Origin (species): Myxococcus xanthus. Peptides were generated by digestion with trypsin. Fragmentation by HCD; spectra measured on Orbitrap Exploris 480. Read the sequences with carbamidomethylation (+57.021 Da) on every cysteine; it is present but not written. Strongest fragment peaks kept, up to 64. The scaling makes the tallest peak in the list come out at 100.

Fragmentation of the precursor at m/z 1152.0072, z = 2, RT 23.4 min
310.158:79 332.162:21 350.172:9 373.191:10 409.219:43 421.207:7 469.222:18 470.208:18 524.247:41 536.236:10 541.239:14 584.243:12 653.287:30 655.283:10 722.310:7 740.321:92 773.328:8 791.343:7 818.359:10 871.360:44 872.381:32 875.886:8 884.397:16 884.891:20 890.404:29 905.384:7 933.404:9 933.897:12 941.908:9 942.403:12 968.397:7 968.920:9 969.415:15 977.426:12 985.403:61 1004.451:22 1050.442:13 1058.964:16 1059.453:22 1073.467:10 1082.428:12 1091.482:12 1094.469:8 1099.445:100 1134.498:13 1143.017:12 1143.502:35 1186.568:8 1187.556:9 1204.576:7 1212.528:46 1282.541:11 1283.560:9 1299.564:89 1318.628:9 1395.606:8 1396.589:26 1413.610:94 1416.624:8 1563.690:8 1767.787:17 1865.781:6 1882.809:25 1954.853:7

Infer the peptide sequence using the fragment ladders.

For the precursor at m/z 1152.0072 in charge state 2+, the neutral mass is 2302.000 Da.

y series, read from the C-terminus, starting from water plus a proton (19.018):
y? 409.219: +390.201 = an open gap
y? 524.247: +115.028 = D
y? 653.287: +129.040 = E
y? 740.321: +87.034 = S
y? 871.360: +131.039 = M
y? 985.403: +114.043 = N
y? 1099.445: +114.042 = N
y? 1212.528: +113.083 = L/I
y? 1299.564: +87.036 = S
y? 1413.610: +114.046 = N
y? 1767.787: +354.177 = K(+226.08)
y? 1882.809: +115.022 = D
How far from the last y ion to MH+? 420.20 = an open gap

Reading from the N-terminal end, the b series starts at a proton (1.007):
b? 350.172: +349.165 = an open gap
b? 421.207: +71.035 = A
b? 536.236: +115.029 = D
b? 890.404: +354.168 = K(+226.08)
b? 1004.451: +114.047 = N
b? 1091.482: +87.031 = S
b? 1204.576: +113.094 = L/I
b? 1563.690: +359.114 = an open gap

Putting the steps together: (349.165 Da)ADK(bio)NSLNNMSED(390.201 Da). This is not a full sequence. L = Leu or Ile.

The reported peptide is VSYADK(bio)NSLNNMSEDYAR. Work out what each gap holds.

Gap 349.165 -> VSY (349.164)
Gap 390.201 -> YAR (390.202)
Peptide mass: 2301.999 Da (calculated).

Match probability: 90%
Peak assignments: 332.16: b3-H2O | 350.17: b3 | 409.22: y3 | 421.21: b4 | 469.22: int(K(bio)N) | 470.21: int(DK(bio)) | 524.25: y4 | 536.24: b5 | 653.29: y5 | 655.28: int(ADK(bio)N) | 722.31: y6-H2O | 740.32: y6 | 871.36: y7 | 875.89: y13-NH3++ | 884.40: y13++ | 890.40: b6 | 933.40: y14-NH3++ | 941.91: y14++ | 942.40: y14++ isotope | 968.92: y15-NH3++ | 969.42: y15-NH3++ isotope | 977.43: y15++ | 985.40: y8 | 1004.45: b7 | 1050.44: y16-NH3++ | 1058.96: y16++ | 1073.47: b8-H2O | 1082.43: y9-NH3 | 1091.48: b8 | 1099.45: y9 | 1143.50: p-NH3++ | 1186.57: b9-H2O | 1204.58: b9 | 1212.53: y10 | 1282.54: y11-NH3 | 1299.56: y11 | 1395.61: y12-H2O | 1396.59: y12-NH3 | 1413.61: y12 | 1563.69: b12 | 1767.79: y13 | 1865.78: y14-NH3 | 1882.81: y14